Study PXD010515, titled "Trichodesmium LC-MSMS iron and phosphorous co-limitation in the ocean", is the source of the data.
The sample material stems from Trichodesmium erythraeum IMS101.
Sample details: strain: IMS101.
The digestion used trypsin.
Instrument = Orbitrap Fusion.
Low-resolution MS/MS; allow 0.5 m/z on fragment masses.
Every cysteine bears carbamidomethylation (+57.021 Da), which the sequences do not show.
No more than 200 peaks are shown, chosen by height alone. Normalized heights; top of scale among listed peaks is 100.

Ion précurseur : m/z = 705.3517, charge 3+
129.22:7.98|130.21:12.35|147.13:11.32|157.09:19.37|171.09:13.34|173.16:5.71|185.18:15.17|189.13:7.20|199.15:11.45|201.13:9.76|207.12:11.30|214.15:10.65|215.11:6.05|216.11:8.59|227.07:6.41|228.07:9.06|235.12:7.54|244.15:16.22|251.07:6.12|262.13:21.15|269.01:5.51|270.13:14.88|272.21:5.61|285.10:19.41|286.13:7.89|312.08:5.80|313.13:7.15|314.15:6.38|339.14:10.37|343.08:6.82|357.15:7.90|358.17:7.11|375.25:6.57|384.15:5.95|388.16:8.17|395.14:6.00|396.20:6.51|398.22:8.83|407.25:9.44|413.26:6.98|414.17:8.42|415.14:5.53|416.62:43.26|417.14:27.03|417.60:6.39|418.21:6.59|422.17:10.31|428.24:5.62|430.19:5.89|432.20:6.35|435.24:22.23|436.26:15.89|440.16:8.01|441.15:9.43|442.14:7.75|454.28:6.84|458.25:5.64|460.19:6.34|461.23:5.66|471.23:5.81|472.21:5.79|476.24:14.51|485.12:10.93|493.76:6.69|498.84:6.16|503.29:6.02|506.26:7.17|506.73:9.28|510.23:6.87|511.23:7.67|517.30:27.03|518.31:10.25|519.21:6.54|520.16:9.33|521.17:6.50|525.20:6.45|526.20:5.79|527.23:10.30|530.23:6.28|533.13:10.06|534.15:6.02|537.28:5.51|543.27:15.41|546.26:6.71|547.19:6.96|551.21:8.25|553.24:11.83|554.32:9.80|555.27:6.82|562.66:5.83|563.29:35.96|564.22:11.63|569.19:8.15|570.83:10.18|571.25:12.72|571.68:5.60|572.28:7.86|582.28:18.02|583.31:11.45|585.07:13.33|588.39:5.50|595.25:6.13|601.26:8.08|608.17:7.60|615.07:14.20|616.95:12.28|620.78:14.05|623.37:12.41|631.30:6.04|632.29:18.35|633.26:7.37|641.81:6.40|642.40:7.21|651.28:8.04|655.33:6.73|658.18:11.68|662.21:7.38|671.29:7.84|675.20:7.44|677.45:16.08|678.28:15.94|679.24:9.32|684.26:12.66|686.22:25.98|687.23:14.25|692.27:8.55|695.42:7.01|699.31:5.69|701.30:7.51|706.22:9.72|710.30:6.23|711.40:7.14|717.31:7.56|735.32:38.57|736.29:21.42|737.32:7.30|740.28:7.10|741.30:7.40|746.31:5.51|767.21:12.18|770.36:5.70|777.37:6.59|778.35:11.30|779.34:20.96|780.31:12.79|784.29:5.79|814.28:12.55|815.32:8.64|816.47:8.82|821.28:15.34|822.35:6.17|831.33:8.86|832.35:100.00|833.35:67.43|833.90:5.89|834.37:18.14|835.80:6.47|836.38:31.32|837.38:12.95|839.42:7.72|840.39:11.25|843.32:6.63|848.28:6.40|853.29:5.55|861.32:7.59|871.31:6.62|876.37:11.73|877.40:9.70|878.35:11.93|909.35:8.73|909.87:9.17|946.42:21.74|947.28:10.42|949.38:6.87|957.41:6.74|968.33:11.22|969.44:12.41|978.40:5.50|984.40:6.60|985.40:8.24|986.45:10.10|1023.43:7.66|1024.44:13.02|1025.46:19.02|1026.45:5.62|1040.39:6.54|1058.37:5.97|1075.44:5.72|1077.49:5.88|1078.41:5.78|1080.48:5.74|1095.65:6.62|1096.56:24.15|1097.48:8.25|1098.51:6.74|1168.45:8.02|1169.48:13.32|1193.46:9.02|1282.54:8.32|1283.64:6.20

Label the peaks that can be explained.
147.13 y1; 262.13 y2; 375.25 y3; 476.24 y4; 563.29 y5; 678.28 y6; 735.32 y7; 832.35 y8; 416.62 y8++; 946.42 y9; 1075.44 y10; 840.39 y15++; 909.35 y16++; 185.18 b2; 435.24 b4; 582.28 b5; 839.42 b7; 520.16 b9++; 585.07 b10++; 1282.54 b11; 641.81 b11++; 244.15 y2-H2O; 357.15 y3-H2O; 458.25 y4-H2O; 717.31 y7-H2O; 157.09 a2; 407.25 a4; 564.22 y5 isotope; 679.24 y6 isotope; 736.29 y7 isotope; 833.35 y8 isotope; 947.28 y9 isotope; 1283.64 b11 isotope

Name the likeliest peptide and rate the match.
1. ALIHFKEEAENPGDSTLDK | 99%

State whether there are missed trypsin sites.
Number missed: 1, directly after K6.